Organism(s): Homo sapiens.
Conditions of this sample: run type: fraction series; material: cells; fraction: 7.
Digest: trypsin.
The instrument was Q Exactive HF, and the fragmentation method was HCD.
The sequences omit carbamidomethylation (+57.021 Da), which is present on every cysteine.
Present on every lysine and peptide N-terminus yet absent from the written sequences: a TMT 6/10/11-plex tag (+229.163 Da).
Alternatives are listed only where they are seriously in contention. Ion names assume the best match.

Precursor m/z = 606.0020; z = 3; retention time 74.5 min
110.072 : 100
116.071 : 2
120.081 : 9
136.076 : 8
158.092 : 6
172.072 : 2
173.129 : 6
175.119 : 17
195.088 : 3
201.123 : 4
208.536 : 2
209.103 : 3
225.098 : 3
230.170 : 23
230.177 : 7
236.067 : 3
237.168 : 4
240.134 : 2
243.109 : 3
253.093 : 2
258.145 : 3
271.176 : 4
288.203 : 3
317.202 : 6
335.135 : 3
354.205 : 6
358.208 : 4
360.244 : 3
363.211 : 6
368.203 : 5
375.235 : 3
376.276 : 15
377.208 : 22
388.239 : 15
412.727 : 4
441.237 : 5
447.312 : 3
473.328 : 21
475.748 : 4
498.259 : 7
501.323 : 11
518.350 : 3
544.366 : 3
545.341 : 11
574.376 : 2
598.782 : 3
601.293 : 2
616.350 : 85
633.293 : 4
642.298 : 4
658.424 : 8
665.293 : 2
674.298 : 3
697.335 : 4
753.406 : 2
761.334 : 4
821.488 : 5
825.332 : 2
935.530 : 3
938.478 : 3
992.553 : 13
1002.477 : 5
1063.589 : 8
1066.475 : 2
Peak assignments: 175.119 (y1) | 288.203 (y2) | 375.235 (y3) | 545.341 (y5) | 658.424 (y6) | 821.488 (y7) | 935.530 (y8) | 992.553 (y9) | 1063.589 (y10) | 317.202 (b1) | 388.239 (b2) | 501.323 (b3) | 616.350 (b4) | 753.406 (b5) | 377.208 (b5 2+) | 412.727 (b6 2+) | 441.237 (b7 2+) | 498.259 (b8 2+) | 158.092 (y1-NH3) | 271.176 (y2-NH3) | 358.208 (y3-NH3) | 368.203 (b5-H2O 2+) | 360.244 (a2) | 473.328 (a3) | 172.072 (int(GN)) | 173.129 (int(IS-CO)) | 201.123 (int(IS)) | 209.103 (int(HA)) | 225.098 (int(DH-CO)) | 240.134 (int(GIS-H2O)) | 243.109 (int(AGN)) | 253.093 (int(DH)) | 258.145 (int(GIS)) | 335.135 (int(GNY)) | 110.072 (imm(H)) | 136.076 (imm(Y)) | 230.170 (tag ion)
Leading candidate: SAIDHAGNYIGISLR
Assignment confidence: 0.99
Calculated mass: 1814.9842 Da | Error: -0.0 ppm | Matched intensity: 80% | Bond coverage: 13 of 14 | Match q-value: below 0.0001 | Source protein: DnaJ homolog subfamily C member 13 (DNAJC13, O75165) | Organism: Homo sapiens